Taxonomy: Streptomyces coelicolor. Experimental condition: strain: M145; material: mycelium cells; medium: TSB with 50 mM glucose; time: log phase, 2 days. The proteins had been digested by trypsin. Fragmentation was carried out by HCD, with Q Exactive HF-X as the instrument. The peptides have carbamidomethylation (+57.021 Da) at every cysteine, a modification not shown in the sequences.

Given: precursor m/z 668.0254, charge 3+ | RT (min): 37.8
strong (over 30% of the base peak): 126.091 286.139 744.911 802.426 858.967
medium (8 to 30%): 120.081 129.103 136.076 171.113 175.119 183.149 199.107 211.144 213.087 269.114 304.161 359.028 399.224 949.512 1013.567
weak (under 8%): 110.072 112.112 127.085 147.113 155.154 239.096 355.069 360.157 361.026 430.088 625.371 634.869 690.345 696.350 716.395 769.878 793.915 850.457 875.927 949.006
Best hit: DK[Acetyl]LDGYVRPLIAVSEER
Confidence: firm
Monoisotopic mass: 2001.0531 Da
Matched intensity: 74%
Bonds covered: 9 of 16
Observed mass: 2001.054 Da
Identified fragments: 126.091 [K(ac)-NH3 immonium], 858.967 [y15²⁺], 802.426 [y14²⁺], 744.911 [y13²⁺], 286.139 [b2], 183.149 [int(PL-CO)], 175.119 [y1], 304.161 [y2], 1013.567 [y9], 211.144 [int(PL)], 136.076 [Y immonium], 269.114 [b2-NH3], 399.224 [b3], 171.113 [int(AV)], 690.345 [y6], 793.915 [y14-NH3²⁺], 850.457 [y15-NH3²⁺], 634.869 [y11²⁺], 716.395 [y12²⁺]